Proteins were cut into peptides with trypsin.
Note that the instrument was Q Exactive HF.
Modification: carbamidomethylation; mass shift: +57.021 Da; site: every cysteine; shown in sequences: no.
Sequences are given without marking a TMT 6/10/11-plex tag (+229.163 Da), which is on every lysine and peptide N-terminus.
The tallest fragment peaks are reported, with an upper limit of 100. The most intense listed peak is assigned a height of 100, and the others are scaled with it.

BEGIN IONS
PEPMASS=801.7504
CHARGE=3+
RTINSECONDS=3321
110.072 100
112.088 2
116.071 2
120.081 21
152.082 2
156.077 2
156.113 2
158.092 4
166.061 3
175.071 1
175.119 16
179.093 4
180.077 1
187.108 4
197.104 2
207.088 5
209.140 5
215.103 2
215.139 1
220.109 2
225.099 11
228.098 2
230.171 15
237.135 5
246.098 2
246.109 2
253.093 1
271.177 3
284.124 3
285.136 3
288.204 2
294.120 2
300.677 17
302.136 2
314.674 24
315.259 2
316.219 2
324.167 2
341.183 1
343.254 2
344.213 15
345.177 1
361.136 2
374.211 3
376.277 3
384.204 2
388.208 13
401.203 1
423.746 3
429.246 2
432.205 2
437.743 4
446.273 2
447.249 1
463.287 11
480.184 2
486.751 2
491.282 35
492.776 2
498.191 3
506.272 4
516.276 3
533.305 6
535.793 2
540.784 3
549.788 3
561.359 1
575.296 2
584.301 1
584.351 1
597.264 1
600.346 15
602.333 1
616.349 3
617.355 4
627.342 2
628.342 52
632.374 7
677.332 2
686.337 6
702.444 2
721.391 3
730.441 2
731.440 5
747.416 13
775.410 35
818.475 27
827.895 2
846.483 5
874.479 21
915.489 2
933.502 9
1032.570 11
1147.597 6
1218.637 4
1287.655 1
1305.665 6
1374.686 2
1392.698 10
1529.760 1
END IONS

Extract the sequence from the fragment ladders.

The precursor ion at m/z 801.7504 carries charge 3+, so its neutral mass is 2402.229 Da.

y ladder as read from the C-terminus, with water plus a proton (19.018) as the base:
y1 175.119: +156.101 = R
y2 288.204: +113.085 = L/I
y4 446.273: +158.069 = tentatively A + S, or G + T, order unknown
y5 533.305: +87.032 = S
y6 632.374: +99.069 = V
y7 731.440: +99.066 = V
y8 818.475: +87.035 = S
y9 933.502: +115.027 = D
y10 1032.570: +99.068 = V
y11 1147.597: +115.027 = D
y12 1218.637: +71.040 = A
y13 1305.665: +87.028 = S
y14 1392.698: +87.033 = S
y15 1529.760: +137.062 = H
Delta (MH+ - last y): 873.48 = an open gap

With a proton (1.007) as the starting point, the b ladder from the N-terminus reads:
b1 344.213: +343.206 = N with the terminal +229.16
b2 491.282: +147.069 = F
b3 628.342: +137.060 = H
b4 775.410: +147.068 = F
b5 874.479: +99.069 = V

Reading, N- to C-terminus: NFHFVHSSADVDSVVS<gap 158.069>LR (unresolved stretches are given as masses). I and L are not distinguished.

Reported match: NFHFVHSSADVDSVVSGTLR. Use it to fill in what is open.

158.069: GT, 158.069 by calculation
The whole peptide comes to 2402.218 Da, against 2402.229 measured.

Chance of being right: 99%
Fragment matches: 110.072: imm H; 112.088: imm R-NH3; 120.081: imm F; 158.092: y1-NH3+; 175.071: int(SS); 175.119: y1+; 187.108: int(SV); 197.104: int(HS-CO); 207.088: int(HS-H2O); 209.140: int(VH-CO); 215.103: int(DV); 215.139: int(TL); 225.099: int(HS); 228.098: int(SSA-H2O); 230.171: whole tag; 237.135: int(VH); 246.109: int(SSA); 271.177: y2-NH3+; 284.124: int(VDS-H2O); 285.136: int(FH); 288.204: y2+; 302.136: int(VDS); 314.674: b3++; 316.219: a1+; 324.167: int(VHS); 344.213: b1+; 345.177: int(VSGT); 361.136: int(SSAD); 384.204: int(HFV); 388.208: b4++; 401.203: int(VDSV); 429.246: y4-NH3+; 432.205: int(FHF); 437.743: b5++; 446.273: y4+; 463.287: a2+; 491.282: b2+; 506.272: b6++; 516.276: y5-NH3+; 533.305: y5+; 540.784: b7-H2O++; 549.788: b7++; 584.301: b8-H2O++; 600.346: a3+; 628.342: b3+; 632.374: y6+; 677.332: b10-H2O++; 686.337: b10++; 731.440: y7+; 747.416: a4+; 775.410: b4+; 818.475: y8+; 827.895: b13-H2O++; 846.483: a5+; 874.479: b5+; 915.489: y9-H2O+; 933.502: y9+; 1032.570: y10+; 1147.597: y11+; 1218.637: y12+; 1287.655: y13-H2O+; 1305.665: y13+; 1374.686: y14-H2O+; 1392.698: y14+; 1529.760: y15+